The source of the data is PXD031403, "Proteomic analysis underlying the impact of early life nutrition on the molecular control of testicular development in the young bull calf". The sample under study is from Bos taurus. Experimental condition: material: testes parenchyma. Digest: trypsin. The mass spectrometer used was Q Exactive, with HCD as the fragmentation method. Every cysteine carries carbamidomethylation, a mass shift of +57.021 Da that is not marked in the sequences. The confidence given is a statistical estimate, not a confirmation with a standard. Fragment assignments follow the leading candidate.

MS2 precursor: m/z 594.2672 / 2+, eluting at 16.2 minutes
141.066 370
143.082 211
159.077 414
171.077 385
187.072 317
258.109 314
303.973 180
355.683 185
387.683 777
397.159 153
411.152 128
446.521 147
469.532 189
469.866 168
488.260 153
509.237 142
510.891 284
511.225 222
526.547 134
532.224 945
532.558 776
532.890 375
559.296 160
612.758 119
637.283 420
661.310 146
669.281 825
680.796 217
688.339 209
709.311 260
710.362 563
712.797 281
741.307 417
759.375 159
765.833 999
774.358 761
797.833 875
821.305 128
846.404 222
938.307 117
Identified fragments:
b4-H2O 411.15
y5 488.26
y6 559.30
y7 688.34
y8 759.38
y9 846.40
Possible peptides: {"DPESAEAGGAQR": "high"}
Modified residues: none | Molecular formula: C46H74N16O21 | Intensity explained: 7% | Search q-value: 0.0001 | Protein: Sorting nexin (SNX9, F1N6W6) | Position in protein: 209-220 | Species: Bos taurus | Observed mass: 1186.520 Da | Order not shown by the fragments: D1-E3, G8-R12